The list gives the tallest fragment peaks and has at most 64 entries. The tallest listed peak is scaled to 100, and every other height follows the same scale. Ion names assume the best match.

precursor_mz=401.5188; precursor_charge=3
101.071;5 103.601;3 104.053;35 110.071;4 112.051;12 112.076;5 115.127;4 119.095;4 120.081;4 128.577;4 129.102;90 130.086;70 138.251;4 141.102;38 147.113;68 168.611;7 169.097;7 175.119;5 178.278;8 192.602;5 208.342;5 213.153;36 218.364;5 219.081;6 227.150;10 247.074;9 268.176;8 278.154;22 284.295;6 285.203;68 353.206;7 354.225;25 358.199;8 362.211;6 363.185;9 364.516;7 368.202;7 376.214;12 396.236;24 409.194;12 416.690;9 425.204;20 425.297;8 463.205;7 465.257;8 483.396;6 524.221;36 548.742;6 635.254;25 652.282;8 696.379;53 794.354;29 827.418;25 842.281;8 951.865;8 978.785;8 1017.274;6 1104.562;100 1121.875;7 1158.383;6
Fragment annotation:
- imm Q, 101.071
- imm M, 104.053
- y1-18, 129.102
- y1-17, 130.086
- y1, 147.113
- int DM-28, 219.081
- b4-98^2, 227.150
- int DM, 247.074
- b2-17, 268.176
- y2, 278.154
- b2, 285.203
- b3-98, 354.225
- y3, 409.194
- b7^2, 463.205
- y4, 524.221
- y5-17, 635.254
- y5, 652.282
- b6-98, 696.379
- b6, 794.354
- b7-98, 827.418
Best match: RKS(ph)VQDMMK
Estimated probability: 0.99
PTMs: phosphorylation on S3 | Calculated mass: 1201.5349 Da | Matched intensity: 58% | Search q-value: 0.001 | Source protein: Uncharacterized protein (A0A913YEA8) | Species: Exaiptasia diaphana | Order not shown by the fragments: R1-K2, S3-V4

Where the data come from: In terms of species, the sample is from Exaiptasia diaphana. Sample conditions: material: whole anemones; extract: TiO2 phosphopeptide enrichment after high pH fractionation. The digesting enzyme was trypsin. Peaks come from MaxQuant's processed lists, in which most multiply charged fragments are given as 1+.